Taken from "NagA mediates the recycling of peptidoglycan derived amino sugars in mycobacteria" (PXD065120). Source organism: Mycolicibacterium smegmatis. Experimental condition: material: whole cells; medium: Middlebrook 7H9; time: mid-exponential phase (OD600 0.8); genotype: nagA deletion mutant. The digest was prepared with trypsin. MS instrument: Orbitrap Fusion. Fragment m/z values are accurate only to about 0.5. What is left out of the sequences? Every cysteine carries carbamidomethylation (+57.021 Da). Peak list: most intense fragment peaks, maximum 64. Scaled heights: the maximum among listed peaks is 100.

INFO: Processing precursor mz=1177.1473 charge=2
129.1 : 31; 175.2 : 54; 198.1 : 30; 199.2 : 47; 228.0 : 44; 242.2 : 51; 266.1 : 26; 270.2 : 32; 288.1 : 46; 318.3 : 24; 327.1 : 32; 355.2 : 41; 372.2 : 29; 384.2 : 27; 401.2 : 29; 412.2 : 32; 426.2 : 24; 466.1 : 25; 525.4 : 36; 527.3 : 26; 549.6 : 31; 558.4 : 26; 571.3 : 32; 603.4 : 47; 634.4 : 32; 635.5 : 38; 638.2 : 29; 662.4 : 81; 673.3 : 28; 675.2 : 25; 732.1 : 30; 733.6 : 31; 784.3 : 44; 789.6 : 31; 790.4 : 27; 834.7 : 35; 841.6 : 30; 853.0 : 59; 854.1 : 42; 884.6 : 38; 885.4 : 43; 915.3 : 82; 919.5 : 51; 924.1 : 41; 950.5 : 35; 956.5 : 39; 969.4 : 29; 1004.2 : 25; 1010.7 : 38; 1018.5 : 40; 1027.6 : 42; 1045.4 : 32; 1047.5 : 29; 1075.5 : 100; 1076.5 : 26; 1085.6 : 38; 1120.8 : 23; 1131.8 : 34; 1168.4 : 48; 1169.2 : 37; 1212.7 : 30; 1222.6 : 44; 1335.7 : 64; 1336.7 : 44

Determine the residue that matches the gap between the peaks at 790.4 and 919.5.
The residue matching the gap of 129.1 is glutamate (E), residue mass 129.0.

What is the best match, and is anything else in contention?
LAGLVAHQEVLFGTQGETLTIR, 0.99

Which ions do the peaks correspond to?
y1 (175.2); b3 (242.2); y2-H2O (270.2); y2 (288.1); b4 (355.2); y3-NH3 (372.2); a5 (426.2); b6 (525.4); y5 (603.4); a7 (634.4); b7 (662.4); b8 (790.4); b9 (919.5); y17 2+ (950.5); y9 or b10 (1018.5); y19-H2O 2+ (1047.5); y10 (1075.5); y10 isotope (1076.5); y20 2+ (1085.6); y21 2+ (1120.8); prec-H2O 2+ (1168.4); y11 (1222.6); y12 (1335.7); y12 isotope (1336.7)

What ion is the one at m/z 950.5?
mz=950.5; ion=y17 2+; description=the last 17 residues (AHQEVLFGTQGETLTIR), charge 2+

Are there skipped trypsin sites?
No missed cleavages.

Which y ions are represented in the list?
y1, y2, y5, y10, y11, y12, y17, y20 and y21.

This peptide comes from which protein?
4-hydroxy-tetrahydrodipicolinate reductase (dapB, A0QVR3), residues 187 to 208.